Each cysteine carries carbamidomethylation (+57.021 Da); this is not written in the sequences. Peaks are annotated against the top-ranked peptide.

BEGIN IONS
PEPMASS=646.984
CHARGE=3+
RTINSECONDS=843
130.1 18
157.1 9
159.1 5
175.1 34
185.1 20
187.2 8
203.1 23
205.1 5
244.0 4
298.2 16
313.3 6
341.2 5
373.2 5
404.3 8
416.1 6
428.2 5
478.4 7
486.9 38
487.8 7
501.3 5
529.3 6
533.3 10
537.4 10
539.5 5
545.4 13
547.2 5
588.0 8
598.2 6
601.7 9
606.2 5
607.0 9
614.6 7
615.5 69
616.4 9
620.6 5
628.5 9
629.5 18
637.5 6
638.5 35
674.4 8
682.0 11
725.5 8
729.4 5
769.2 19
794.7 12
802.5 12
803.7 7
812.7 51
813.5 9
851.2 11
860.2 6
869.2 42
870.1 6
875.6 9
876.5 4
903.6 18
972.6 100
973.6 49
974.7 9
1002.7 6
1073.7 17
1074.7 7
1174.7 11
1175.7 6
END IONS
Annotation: 972.6 y9 | 812.7 y16^2 | 973.6 y9+i | 869.2 y17^2 | 486.9 y9^2 | 638.5 y12^2 | 175.1 y1 | 203.1 b2 | 185.1 b2-18 | 769.2 y15^2 | 629.5 y12-18^2 or y5-18 | 1073.7 y10 | 682.0 y13^2 | 1174.7 y11 | 537.4 y10^2 | 875.6 y8 | 404.3 y3 | 725.5 y14^2 | 588.0 y11^2 | 1074.7 y10+i | 860.2 y17-18^2 | 1175.7 y11+i | 876.5 y8+i
Best match: TTLSSSSTTTPGGNQDTKR, 99%
Modified residues: none; Calculated mass: 1937.9290 Da; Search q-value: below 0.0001; Protein: Uncharacterized protein (TGME49_286650, S8F8D1); Location: 166-184; Organism: Toxoplasma gondii

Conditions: Source species: Toxoplasma gondii. Cryo-EM structures of the Toxoplasma gondii conoid complexes were determined and conoid proteins identified. Proteomics of isolated conoid preparations (gel-separated, pooled sections) supported protein identification; a single run is deposited. Protein digestion was performed with trypsin. Mass spectrometer used: Orbitrap Eclipse. Low-resolution MS/MS; allow 0.5 m/z on fragment masses.